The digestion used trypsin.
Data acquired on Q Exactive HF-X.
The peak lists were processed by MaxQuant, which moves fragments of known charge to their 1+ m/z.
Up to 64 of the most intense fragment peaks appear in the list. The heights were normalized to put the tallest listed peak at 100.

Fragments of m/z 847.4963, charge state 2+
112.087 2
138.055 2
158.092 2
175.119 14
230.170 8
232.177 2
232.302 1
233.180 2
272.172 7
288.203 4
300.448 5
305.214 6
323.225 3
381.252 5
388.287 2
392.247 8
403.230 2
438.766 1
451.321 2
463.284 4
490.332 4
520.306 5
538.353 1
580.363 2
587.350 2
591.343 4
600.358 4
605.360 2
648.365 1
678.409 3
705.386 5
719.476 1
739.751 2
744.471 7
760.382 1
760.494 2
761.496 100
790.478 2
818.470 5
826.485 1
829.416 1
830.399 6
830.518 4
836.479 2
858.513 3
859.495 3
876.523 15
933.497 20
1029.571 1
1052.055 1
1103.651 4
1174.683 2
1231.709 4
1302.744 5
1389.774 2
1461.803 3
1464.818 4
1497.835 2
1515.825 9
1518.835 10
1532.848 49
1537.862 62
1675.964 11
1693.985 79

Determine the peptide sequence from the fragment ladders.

From precursor m/z 847.4963 and charge 2+, the neutral mass comes to 1692.978 Da.

y ladder from the C-terminus, baseline water + proton = 19.018:
y1 175.119: +156.101 = R
y2 272.172: +97.053 = P
y4 761.496: +489.324 = a gap that could be G + K(+304.21)
y5 876.523: +115.027 = D
y(n) 1103.651: +227.128 = a gap that could be A + R, or L/I + N, or Q + V
y(n) 1174.683: +71.032 = A
y(n) 1231.709: +57.026 = G
y(n) 1302.744: +71.035 = A
Between the last y ion and the whole peptide (MH+): 391.24 = S with the terminal +304.21

The b ladder begins at 1.007 (a proton) and is read from the N-terminus:
b1 392.247: +391.240 = S with the terminal +304.21
b2 463.284: +71.037 = A
b3 520.306: +57.022 = G
b4 591.343: +71.037 = A
b5 648.365: +57.022 = G
b6 705.386: +57.021 = G
b7 818.470: +113.084 = L/I
b8 933.497: +115.027 = D

These singly charged ions give only part of the sequence: (tmtpro)-SAGAGGLD(489.324 Da)PR. L = Leu or Ile.

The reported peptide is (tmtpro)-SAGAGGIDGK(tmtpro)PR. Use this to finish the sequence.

489.324: GK(tmtpro), 489.324 by calculation
Its calculated mass is 1692.977 Da, and the precursor gives 1692.978.

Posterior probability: 99%
Explained peaks: Imm-R-NH3 at 112.087, y1-NH3 at 158.092, y1 at 175.119, y2 at 272.172, whole tag at 305.214, b1 at 392.247, b2 at 463.284, internal GK(tmtpro) at 490.332, b3 at 520.306, b4 at 591.343, internal DGK(tmtpro) at 605.360, b5 at 648.365, b6 at 705.386, y4-NH3 at 744.471, y4 at 761.496, a7 at 790.478, b7 at 818.470, y5-H2O at 858.513, y5-NH3 at 859.495, y5 at 876.523, b8 at 933.497, y8 at 1103.651, y9 at 1174.683, y10 at 1231.709, y11 at 1302.744, parent at 1693.985